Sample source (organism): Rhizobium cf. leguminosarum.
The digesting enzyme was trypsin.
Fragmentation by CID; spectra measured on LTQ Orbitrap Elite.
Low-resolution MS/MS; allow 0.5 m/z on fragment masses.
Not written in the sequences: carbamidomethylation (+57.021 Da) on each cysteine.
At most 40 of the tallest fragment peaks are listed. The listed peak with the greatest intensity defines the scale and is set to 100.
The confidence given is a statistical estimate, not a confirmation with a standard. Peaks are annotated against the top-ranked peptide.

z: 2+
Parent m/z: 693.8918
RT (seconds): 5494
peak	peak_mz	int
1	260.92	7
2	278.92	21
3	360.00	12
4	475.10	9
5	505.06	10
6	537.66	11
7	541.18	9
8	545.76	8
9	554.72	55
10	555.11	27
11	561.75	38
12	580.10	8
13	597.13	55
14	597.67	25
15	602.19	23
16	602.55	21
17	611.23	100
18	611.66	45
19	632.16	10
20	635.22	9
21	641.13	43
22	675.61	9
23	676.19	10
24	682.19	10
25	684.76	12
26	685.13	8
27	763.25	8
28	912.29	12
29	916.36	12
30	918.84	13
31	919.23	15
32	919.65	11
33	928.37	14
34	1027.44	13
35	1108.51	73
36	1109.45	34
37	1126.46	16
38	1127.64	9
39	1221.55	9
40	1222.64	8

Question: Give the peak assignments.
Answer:
278.92 y2 +LF
475.10 y4 +PV
928.37 y8
1027.44 y9 +V
1126.46 y10 +V
360.00 b3 +LFV
912.29 b8
1108.51 b10 +PV
1221.55 b11 +L
611.23 b11++
545.76 b10-H2O++
505.06 b9++ or y9-H2O++
554.72 b10++ or y10-H2O++
684.76 precursor-H2O++
1109.45 b10 isotope
1127.64 y10 isotope
1222.64 b11 isotope

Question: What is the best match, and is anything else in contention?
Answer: LFVVNTHTPVLF
Estimated confidence: 99%
Close rivals: n/a

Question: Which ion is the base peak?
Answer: The peak at m/z 611.23 is the ion b11++, which here means the first 11 residues (LFVVNTHTPVL), charge 2+.